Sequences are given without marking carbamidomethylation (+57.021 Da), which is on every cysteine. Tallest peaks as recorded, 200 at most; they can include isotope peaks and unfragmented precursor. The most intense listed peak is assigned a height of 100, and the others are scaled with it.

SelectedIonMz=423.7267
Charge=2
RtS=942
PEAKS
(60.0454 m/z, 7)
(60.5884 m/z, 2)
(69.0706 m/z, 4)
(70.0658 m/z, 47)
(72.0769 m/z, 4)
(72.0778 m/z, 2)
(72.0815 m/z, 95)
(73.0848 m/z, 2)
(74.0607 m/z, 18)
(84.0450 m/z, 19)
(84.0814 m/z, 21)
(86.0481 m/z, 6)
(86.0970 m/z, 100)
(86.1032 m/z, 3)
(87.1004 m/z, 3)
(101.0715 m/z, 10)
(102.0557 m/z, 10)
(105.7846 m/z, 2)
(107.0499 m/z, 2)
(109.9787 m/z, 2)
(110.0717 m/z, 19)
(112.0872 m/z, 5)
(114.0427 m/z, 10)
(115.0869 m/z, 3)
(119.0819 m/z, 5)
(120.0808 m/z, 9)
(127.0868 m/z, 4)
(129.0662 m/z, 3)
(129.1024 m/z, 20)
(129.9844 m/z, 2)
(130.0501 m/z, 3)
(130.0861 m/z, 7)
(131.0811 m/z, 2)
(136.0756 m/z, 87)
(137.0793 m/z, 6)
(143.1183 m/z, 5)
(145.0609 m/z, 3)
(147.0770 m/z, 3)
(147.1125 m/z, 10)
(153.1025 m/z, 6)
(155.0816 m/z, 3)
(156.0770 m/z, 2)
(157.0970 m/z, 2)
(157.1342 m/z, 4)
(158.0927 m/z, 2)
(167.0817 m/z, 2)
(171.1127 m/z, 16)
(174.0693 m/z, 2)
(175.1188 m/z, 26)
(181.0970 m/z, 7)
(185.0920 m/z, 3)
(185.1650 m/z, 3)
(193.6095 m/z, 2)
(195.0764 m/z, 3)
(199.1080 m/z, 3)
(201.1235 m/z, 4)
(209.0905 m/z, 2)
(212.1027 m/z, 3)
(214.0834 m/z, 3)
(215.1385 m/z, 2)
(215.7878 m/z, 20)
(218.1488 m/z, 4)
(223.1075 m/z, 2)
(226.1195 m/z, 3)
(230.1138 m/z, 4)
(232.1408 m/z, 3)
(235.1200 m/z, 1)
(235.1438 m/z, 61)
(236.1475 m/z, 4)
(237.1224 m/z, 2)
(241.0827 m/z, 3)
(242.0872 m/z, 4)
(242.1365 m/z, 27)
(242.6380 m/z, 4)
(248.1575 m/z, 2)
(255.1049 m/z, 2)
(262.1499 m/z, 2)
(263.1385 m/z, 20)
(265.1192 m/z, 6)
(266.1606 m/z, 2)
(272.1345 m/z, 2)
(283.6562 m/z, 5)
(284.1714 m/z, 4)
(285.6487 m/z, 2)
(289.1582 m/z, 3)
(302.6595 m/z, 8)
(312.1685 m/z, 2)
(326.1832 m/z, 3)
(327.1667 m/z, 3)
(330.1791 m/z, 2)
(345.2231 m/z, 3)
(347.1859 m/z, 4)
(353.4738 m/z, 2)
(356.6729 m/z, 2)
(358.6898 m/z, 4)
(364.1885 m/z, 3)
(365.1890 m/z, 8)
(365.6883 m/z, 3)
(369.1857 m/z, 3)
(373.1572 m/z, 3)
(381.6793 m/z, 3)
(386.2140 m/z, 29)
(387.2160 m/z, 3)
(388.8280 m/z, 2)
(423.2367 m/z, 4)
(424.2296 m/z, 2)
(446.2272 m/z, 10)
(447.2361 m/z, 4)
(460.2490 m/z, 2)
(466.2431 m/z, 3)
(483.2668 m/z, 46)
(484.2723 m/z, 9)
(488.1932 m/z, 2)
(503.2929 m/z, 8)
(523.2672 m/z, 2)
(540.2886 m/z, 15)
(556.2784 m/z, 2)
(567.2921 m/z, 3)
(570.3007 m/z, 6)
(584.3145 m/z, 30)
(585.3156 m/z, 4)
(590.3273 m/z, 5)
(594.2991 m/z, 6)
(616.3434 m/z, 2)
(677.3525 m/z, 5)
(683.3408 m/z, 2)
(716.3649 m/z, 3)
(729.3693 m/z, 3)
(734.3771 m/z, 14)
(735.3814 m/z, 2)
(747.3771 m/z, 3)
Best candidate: VYTPPNR
Conf.: almost certain
Modified residues: none
Calculated mass: 845.4396 Da
Precursor mass error: -0.8 ppm
Bonds covered: 6 of 6
From protein: Aminopeptidase (EmuJ_001105200, A0A068YET6)
Position in protein: 240-246
Protein's organism: Echinococcus multilocularis
Observed mass: 845.439 Da
Interpreted peaks: imm(P) (70.0658), imm(V) (72.0815), imm(V) iso1 (73.0848), imm(T) (74.0607), imm(R-NH3) (112.0872), imm(Y) (136.0756), imm(Y) iso1 (137.0793), y1-NH3 (158.0927), TP-CO internal (171.1127), y1 (175.1188), TP-H2O internal (181.0970), TP internal (199.1080), PN internal (212.1027), a2 (235.1438), a2 iso1 (236.1475), YT-CO internal (237.1224), y4 2+ (242.1365), y4 2+ iso1 (242.6380), b2 (263.1385), YT internal (265.1192), y2-NH3 (272.1345), y5-H2O 2+ (283.6562), y2 (289.1582), b3 (364.1885), y6-H2O 2+ (365.1890), y6-H2O 2+ iso1 (365.6883), y3-NH3 (369.1857), y3 (386.2140), y3 iso1 (387.2160), y4-NH3 (466.2431), y4 (483.2668), y4 iso1 (484.2723), y5-NH3 (567.2921), y5 (584.3145), y5 iso1 (585.3156), y6-H2O (729.3693), y6 (747.3771)

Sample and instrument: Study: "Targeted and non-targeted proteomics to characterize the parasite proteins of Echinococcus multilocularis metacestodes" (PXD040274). The sample originates from Echinococcus multilocularis. Conditions of this sample: material: metacestode vesicle tissue; method: nanoLC C18, Q Exactive, data-dependent label-free. Protease: trypsin. Spectra were acquired by HCD fragmentation.